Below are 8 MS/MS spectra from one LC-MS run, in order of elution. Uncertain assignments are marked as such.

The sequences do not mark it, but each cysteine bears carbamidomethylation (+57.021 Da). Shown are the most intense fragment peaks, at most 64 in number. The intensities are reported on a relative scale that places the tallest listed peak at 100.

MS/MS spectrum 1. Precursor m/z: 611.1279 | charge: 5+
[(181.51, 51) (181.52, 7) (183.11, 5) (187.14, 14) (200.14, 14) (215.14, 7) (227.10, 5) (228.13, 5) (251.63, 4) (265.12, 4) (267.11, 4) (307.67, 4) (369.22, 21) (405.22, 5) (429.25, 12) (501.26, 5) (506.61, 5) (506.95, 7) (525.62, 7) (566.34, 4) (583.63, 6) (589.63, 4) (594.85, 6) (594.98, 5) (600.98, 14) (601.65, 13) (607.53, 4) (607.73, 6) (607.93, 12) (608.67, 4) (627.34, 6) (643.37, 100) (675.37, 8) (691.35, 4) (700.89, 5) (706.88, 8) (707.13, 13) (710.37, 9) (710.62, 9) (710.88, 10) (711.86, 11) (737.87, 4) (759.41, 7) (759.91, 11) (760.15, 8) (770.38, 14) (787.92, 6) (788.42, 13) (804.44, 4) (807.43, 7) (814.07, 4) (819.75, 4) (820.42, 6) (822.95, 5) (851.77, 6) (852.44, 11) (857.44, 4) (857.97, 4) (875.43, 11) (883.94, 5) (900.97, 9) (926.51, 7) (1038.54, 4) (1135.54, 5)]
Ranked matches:
* QVPGHLPAAEHSLATAADPGPRPADLLPPR: high, 90%
Share of listed intensity explained: 40%
Bond coverage: 10 of 29
Neutral mass: 3050.603 Da
Fragment matches:
y3: 369.22
y10^2: 566.34
y11^2: 594.85
y12^2: 643.37
y12^3: 429.25
y13^2: 700.89
y17^2: 857.97
y24^3: 807.43
b2: 228.13
b18^2: 883.94
b18^3: 589.63
b25^3: 819.75
b26^3: 857.44
b5-H2O: 501.26
b6-H2O^2: 307.67
b18-NH3^2: 875.43
a2: 200.14
prec-H2O^5: 607.53
prec-NH3^5: 607.73
int. PGHL: 405.22
prec-NH3^5 13C: 607.93

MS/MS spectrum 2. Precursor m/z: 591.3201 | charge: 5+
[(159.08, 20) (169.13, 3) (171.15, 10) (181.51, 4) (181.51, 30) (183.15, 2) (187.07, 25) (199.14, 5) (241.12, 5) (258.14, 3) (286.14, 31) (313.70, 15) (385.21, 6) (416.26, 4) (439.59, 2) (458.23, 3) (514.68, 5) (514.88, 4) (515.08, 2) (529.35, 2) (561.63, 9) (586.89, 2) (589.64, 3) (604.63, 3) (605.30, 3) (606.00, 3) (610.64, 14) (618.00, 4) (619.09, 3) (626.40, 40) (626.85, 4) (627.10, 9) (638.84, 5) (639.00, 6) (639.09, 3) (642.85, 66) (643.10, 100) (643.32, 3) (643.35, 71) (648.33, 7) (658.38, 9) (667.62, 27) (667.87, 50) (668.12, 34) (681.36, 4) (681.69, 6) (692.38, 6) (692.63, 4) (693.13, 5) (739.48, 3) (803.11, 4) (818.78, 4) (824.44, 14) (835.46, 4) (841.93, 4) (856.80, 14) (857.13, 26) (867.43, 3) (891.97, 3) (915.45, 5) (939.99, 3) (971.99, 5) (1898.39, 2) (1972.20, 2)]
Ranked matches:
* DAVVPPLAIRPARVEDHDDM(ox)LPILQR: high, 90%
Share of listed intensity explained: 26%
Bond coverage: 8 of 25
Neutral mass: 2951.564 Da
Fragment matches:
y3: 416.26
y4: 529.35
y5: 626.40
y5^2: 313.70
y6: 739.48
y21^3: 824.44
y22^3: 856.80
b2: 187.07
b3: 286.14
b4: 385.21
a2: 159.08
a3: 258.14
y22^3 13C: 857.13

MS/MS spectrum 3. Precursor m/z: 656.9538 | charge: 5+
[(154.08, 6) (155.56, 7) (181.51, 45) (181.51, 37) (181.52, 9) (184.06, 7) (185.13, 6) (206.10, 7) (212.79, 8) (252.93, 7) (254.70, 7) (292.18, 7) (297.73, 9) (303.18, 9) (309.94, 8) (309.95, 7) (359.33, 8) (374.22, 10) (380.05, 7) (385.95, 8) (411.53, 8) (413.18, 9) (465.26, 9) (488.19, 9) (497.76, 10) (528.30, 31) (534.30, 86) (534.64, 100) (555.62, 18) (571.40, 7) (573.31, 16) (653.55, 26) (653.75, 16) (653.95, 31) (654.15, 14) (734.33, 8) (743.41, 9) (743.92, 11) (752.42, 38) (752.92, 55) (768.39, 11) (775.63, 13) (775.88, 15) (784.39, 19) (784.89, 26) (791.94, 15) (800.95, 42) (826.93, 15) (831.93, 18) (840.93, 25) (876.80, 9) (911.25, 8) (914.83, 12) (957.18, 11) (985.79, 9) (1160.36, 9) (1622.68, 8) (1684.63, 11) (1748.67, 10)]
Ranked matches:
* GPASVGALDAGELRDASLPPTVVLHQGVAQAGAR: high, 90%
Share of listed intensity explained: 60%
Bond coverage: 10 of 33
Neutral mass: 3279.733 Da
Fragment matches:
y3: 303.18
y4: 374.22
y6: 573.31
y10^2: 497.76
y15^2: 752.42
y16^2: 800.95
y16^3: 534.30
y26^3: 876.80
y29^3: 957.18
b9: 768.39
b17^2: 784.39
b18^2: 840.93
y15-H2O^2: 743.41
y16-H2O^2: 791.94
b18-H2O^2: 831.93
prec-NH3^5: 653.55
y16^3 13C: 534.64
prec-NH3^5 13C: 653.75
prec-NH3^5 13C2: 653.95
prec-NH3^5 13C3: 654.15
y15-H2O^2 13C: 743.92
y15^2 13C: 752.92
b17^2 13C: 784.89

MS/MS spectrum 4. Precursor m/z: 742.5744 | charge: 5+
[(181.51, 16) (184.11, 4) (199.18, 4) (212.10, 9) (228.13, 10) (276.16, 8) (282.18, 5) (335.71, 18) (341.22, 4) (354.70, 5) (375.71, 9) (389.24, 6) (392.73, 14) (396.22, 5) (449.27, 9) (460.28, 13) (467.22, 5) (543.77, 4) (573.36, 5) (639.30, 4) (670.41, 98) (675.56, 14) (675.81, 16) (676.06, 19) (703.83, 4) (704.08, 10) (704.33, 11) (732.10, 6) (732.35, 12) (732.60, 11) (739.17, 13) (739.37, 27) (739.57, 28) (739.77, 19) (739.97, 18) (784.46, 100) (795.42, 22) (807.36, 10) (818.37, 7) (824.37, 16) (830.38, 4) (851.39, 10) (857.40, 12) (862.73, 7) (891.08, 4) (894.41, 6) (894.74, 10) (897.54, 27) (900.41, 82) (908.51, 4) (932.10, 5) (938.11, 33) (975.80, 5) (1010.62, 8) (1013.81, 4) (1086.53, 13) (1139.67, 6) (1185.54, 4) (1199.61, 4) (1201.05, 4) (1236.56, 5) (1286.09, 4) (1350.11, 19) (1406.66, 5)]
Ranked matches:
* NPSSVAEEHSNKMAMPGDRISMTVELINPIAIEK: high, 90%
Share of listed intensity explained: 70%
Bond coverage: 13 of 33
Neutral mass: 3707.836 Da
Fragment matches:
y2: 276.16
y3: 389.24
y4: 460.28
y5: 573.36
y6: 670.41
y6^2: 335.71
y7: 784.46
y7^2: 392.73
y8: 897.54
y8^2: 449.27
y9: 1010.62
y10: 1139.67
b2: 212.10
b15^2: 807.36
b22^2: 1185.54
b23^3: 824.37
b24^3: 857.40
b25^2: 1350.11
b25^3: 900.41
b26^2: 1406.66
b26^3: 938.11
b27^3: 975.80
b28^3: 1013.81
b5-H2O: 467.22
a2: 184.11
prec-NH3^5: 739.17
int. IN: 228.13
int. PIA: 282.18
int. LIN: 341.22
int. NPIA: 396.22
prec-NH3^5 13C: 739.37
prec-NH3^5 13C2: 739.57
prec-NH3^5 13C3: 739.77

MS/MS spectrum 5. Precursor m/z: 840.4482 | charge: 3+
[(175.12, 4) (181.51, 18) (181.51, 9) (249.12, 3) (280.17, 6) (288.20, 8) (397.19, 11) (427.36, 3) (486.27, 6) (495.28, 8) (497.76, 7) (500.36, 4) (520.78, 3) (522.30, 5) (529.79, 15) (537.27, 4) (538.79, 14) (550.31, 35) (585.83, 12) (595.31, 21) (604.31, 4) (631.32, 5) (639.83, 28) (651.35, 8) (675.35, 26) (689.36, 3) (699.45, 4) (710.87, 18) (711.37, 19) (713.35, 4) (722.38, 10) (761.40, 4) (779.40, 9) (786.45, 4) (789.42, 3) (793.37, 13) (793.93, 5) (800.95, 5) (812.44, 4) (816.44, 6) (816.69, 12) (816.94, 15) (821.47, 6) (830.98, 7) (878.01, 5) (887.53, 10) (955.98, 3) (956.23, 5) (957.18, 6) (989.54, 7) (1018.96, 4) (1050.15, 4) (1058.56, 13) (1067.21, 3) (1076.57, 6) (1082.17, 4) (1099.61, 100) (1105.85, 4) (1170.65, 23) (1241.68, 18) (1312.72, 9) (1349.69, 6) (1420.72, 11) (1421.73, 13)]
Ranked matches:
* HTVALEAGPLSMAAAPDSTQALVLR: very high, 99%
Share of listed intensity explained: 71%
Bond coverage: 15 of 24
Neutral mass: 2518.323 Da
Fragment matches:
y1: 175.12
y2: 288.20
y4: 500.36
y6: 699.45
y8: 887.53
y10: 1099.61
y10^2: 550.31
y11: 1170.65
y11^2: 585.83
y12: 1241.68
y13: 1312.72
b5: 522.30
b6: 651.35
b7: 722.38
b8: 779.40
b10: 989.54
b10^2: 495.28
b11: 1076.57
b11^2: 538.79
b12^2: 604.31
b13^2: 639.83
b14: 1349.69
b14^2: 675.35
b15: 1420.72
b15^2: 710.87
b8-H2O: 761.40
b10-H2O^2: 486.27
b11-H2O: 1058.56
b11-H2O^2: 529.79
b12-H2O^2: 595.31
b15^2 13C: 711.37
b15 13C: 1421.73

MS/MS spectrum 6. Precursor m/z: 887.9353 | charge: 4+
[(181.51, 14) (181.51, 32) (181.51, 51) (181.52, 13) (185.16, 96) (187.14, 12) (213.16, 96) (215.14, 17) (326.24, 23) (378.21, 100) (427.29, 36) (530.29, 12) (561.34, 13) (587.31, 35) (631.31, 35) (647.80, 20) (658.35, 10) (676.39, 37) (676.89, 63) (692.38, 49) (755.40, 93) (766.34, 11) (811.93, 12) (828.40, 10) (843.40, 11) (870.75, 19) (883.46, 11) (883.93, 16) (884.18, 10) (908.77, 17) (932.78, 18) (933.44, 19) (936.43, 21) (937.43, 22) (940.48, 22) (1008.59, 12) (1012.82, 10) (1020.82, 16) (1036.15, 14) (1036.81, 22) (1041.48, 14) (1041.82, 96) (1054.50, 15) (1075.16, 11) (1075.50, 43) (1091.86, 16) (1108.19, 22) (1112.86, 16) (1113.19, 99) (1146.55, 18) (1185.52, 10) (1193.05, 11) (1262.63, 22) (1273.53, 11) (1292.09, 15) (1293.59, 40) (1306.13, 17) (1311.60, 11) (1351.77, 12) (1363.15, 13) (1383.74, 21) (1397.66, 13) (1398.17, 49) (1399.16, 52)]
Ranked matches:
* LVITPLTDRCYMTLMSAMHM(ox)NLGGAPAGPAGTGK: very low, 35%
* LVITPLTDRCYMTLMSAM(ox)HMNLGGAPAGPAGTGK: very low, 25%
* LVITPLTDRCYMTLM(ox)SAMHMNLGGAPAGPAGTGK: very low, 25%
The fragments leave the site open.
Neutral mass: 3547.712 Da
Fragment matches (first sequence):
y6: 530.29
y7: 587.31
y8: 658.35
y9: 755.40
y9^2: 378.21
y11: 883.46
y12: 940.48
y20^2: 936.43
y30^3: 1041.48
y31^3: 1075.16
y32^3: 1112.86
b2: 213.16
b3: 326.24
b4: 427.29
b25^2: 1397.66
a2: 185.16
y31^3 13C: 1075.50

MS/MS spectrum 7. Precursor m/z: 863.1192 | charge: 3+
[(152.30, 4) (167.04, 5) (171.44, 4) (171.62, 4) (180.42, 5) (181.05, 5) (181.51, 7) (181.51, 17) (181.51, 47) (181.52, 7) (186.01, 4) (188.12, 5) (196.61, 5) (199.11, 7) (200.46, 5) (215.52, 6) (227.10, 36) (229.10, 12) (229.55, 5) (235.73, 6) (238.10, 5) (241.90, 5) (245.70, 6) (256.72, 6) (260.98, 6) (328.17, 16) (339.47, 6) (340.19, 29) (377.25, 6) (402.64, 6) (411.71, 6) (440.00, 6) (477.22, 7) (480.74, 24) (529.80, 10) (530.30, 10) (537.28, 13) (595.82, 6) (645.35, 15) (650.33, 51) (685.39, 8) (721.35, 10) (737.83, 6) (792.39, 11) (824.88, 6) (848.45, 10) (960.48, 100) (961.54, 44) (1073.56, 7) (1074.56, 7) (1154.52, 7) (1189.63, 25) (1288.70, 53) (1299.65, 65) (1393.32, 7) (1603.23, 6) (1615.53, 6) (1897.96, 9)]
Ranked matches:
* KGDAVTIYLPMVPELPAAMLACAR: high, 90%
Share of listed intensity explained: 68%
Bond coverage: 11 of 23
Neutral mass: 2586.336 Da
Fragment matches:
y4: 477.22
y6: 721.35
y7: 792.39
y9: 960.48
y9^2: 480.74
y10: 1073.56
y10^2: 537.28
y12: 1299.65
y12^2: 650.33
b7: 685.39
b8: 848.45
b9: 961.54
b10^2: 529.80
b11: 1189.63
b12: 1288.70
int. PE-CO: 199.11
int. PE: 227.10
int. PM: 229.10
int. PMV: 328.17
int. PEL: 340.19
b10^2 13C: 530.30
y10 13C: 1074.56

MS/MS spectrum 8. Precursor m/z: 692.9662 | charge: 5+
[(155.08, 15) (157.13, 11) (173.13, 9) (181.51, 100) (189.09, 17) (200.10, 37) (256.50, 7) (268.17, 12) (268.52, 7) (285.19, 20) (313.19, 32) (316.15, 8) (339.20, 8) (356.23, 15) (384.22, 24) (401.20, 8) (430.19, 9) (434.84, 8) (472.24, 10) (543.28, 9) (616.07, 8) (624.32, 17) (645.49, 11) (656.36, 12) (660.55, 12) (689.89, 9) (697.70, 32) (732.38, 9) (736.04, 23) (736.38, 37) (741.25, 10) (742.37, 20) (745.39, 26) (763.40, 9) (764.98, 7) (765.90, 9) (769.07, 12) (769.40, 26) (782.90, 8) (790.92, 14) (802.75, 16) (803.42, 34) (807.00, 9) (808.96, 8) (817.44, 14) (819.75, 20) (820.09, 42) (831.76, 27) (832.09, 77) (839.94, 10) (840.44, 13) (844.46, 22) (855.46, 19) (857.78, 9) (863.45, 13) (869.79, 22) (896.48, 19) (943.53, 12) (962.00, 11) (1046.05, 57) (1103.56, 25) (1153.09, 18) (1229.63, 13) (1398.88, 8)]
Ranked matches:
* GAALAATDALLSTVDPAMLVQHFSHVVGNGTIQR: high, 90%
Share of listed intensity explained: 54%
Bond coverage: 16 of 33
Neutral mass: 3459.795 Da
Fragment matches:
y7: 745.39
y8: 844.46
y9: 943.53
y15^2: 839.94
y16^2: 896.48
y17^2: 962.00
y19^2: 1046.05
y19^3: 697.70
y20^2: 1103.56
y20^3: 736.04
y21^2: 1153.09
y21^3: 769.07
y22^3: 802.75
y23^3: 831.76
b3: 200.10
b4: 313.19
b5: 384.22
b9: 742.37
b10: 855.46
a4: 285.19
a5: 356.23
int. TVD: 316.15
int. TDAL: 401.20
y20^3 13C: 736.38
y21^3 13C: 769.40
y23^3 13C: 832.09
y15^2 13C: 840.44

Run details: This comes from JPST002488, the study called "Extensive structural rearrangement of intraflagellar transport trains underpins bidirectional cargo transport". Organism: Chlamydomonas reinhardtii. The sample: strain: CC-4422 (dhc1b-3, mt+); genotype: dhc1b-3 temperature-sensitive dynein-2 heavy chain mutant; material: cilia; treatment: 34 °C for 10 hours, in situ DSSO cross-linking; medium: Tris-acetate-phosphate (TAP); extract: DSSO cross-linked peptides, size exclusion chromatography fraction; fraction: SEC A4. The digest was prepared with trypsin. Data acquired on Orbitrap Eclipse.